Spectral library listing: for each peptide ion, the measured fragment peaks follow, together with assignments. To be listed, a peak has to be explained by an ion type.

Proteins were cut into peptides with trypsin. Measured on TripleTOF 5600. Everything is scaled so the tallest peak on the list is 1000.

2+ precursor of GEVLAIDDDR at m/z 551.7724
704.326, int 1000 = y6
286.139, int 658 = b3
633.291, int 591 = y5
817.412, int 537 = y7
187.069, int 376 = b2
290.148, int 343 = y2
72.081, int 336 = V immonium
86.096, int 235 = L/I immonium
520.203, int 206 = y4
258.144, int 188 = a3
405.173, int 181 = y3
159.074, int 119 = a2
175.113, int 88 = y1
442.265, int 85 = a5
916.468, int 84 = y8
470.263, int 83 = b5
399.223, int 79 = b4
371.224, int 60 = a4
How sure: 99%

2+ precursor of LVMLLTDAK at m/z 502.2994
791.440, int 1000 = y7
185.162, int 704 = a2
213.156, int 465 = b2
86.096, int 444 = L/I immonium
660.381, int 237 = y6
547.301, int 223 = y5
72.082, int 173 = V immonium
218.145, int 154 = y2
434.229, int 126 = y4
215.136, int 116 = int. LT
245.130, int 112 = int. ML
890.496, int 89 = y8
333.178, int 71 = y3
217.131, int 71 = int. ML-CO
344.209, int 70 = b3
104.052, int 56 = M immonium
358.211, int 44 = int. MLL
84.081, int 42 = K-NH3 immonium
129.099, int 41 = y1-H2O
How sure: 99%

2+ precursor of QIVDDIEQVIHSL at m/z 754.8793
356.192, int 1000 = y3
72.082, int 955 = V immonium
214.154, int 848 = a2
86.097, int 623 = L/I immonium
1168.571, int 418 = y10
110.072, int 375 = H immonium
1267.637, int 354 = y11
554.229, int 325 = b5-NH3
242.146, int 311 = b2
813.404, int 309 = b7
324.199, int 301 = b3-NH3
224.145, int 301 = b2-H2O
696.419, int 296 = y6
745.891, int 279 = precursor-H2O²⁺
825.443, int 279 = y7
323.207, int 268 = b3-H2O
1053.534, int 220 = y9
1135.598, int 220 = b10-H2O
215.102, int 215 = int. VD
How sure: 99%

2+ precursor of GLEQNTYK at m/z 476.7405
782.349, int 1000 = y6
143.113, int 946 = a2
171.109, int 568 = b2
136.073, int 474 = Y immonium
86.096, int 264 = L/I immonium
653.332, int 237 = y5
764.356, int 176 = y6-H2O
310.174, int 158 = y2
525.257, int 150 = y4
411.220, int 146 = y3
147.107, int 142 = y1
765.333, int 130 = y6-NH3
636.318, int 122 = y5-NH3
129.101, int 120 = y1-H2O
783.341, int 116 = y6 isotope
102.052, int 112 = E immonium
How sure: 99%